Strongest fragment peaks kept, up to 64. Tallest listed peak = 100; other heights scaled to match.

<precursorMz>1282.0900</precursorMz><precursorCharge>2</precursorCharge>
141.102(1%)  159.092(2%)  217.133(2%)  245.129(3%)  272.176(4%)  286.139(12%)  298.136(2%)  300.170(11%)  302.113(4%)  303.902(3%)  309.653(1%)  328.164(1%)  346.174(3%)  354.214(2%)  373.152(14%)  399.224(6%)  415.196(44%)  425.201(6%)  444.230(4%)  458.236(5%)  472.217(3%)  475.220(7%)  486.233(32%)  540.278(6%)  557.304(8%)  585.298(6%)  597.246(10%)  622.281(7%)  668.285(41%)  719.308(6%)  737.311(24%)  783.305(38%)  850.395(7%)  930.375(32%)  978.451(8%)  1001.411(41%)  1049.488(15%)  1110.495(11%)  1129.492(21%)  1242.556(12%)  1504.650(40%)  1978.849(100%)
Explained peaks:
1978.849 → y17
415.196 → b3
1001.411 → y9
668.285 → y6
1504.650 → y13
783.305 → y7
930.375 → y8
486.233 → b4
737.311 → PFTEFD internal
1129.492 → y10
373.152 → WDA internal
1242.556 → y11
286.139 → DAV internal
300.170 → b2
597.246 → y5
557.304 → a5
622.281 → PFTEF internal
585.298 → b5
425.201 → y3
458.236 → a4
272.176 → a2
302.113 → WD internal
472.217 → WDAV internal
245.129 → PF internal
346.174 → PFT internal
217.133 → PF-CO internal
159.092 → imm(W)
328.164 → PFT-H2O internal
Call: LWDAVPFTEFDLQAFN(deam)AGDYDK - 99%
Modified residues: deamidation on N16 | Monoisotopic mass: 2562.1591 Da | Precursor error: +2.5 ppm | Intensity explained: 87% | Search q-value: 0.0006 | Residues whose order the peaks leave open: L1-W2, P6-E9, F10-D11, G18-D19, Y20-K22

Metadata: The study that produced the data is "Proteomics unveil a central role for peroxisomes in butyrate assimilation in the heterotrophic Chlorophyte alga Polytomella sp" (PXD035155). In terms of species, the sample is from Polytomella sp. SAG 198.80. Experimental condition: strain: SAG 198.80; material: cells; medium: HAP medium with acetate (1 gC/L); time: exponential growth phase. The protease here was trypsin. Data acquired on Q Exactive HF.